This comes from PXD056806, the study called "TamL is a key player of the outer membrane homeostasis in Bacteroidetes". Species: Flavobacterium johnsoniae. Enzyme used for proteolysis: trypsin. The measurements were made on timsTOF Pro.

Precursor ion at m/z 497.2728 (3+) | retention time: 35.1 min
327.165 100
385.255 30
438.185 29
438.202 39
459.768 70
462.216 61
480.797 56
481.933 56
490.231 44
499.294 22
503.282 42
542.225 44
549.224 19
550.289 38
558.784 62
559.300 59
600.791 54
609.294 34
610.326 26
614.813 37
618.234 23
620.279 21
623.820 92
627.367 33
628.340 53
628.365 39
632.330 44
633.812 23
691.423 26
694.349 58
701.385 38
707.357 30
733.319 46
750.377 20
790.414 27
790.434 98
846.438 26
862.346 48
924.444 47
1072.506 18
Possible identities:
1) LLEESKYQNLPR, near certain
PTMs: none
Elemental formula: C66H108N18O21
Matched intensity: 31%
Backbone bonds with an ion: 7 of 11
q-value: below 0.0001
Residues whose order the peaks leave open: L10-R12
Fragment ions:
327.165 100 ?
385.255 30 y3
438.185 29 ?
438.202 39 ?
459.768 70 y7^2
462.216 61 ?
480.797 56 ?
481.933 56 ?
490.231 44 ?
499.294 22 y4
503.282 42 y8^2
542.225 44 ?
549.224 19 ?
550.289 38 ?
558.784 62 y9-18^2
559.300 59 y9-17^2
600.791 54 ?
609.294 34 ?
610.326 26 y5-17
614.813 37 ?
618.234 23 ?
620.279 21 ?
623.820 92 y10-17^2
627.367 33 y5
628.340 53 ?
628.365 39 ?
632.330 44 y10^2
633.812 23 ?
691.423 26 ?
694.349 58 ?
701.385 38 ?
707.357 30 ?
733.319 46 ?
750.377 20 ?
790.414 27 y6
790.434 98 ?
846.438 26 b7-17
862.346 48 ?
924.444 47 ?
1072.506 18 ?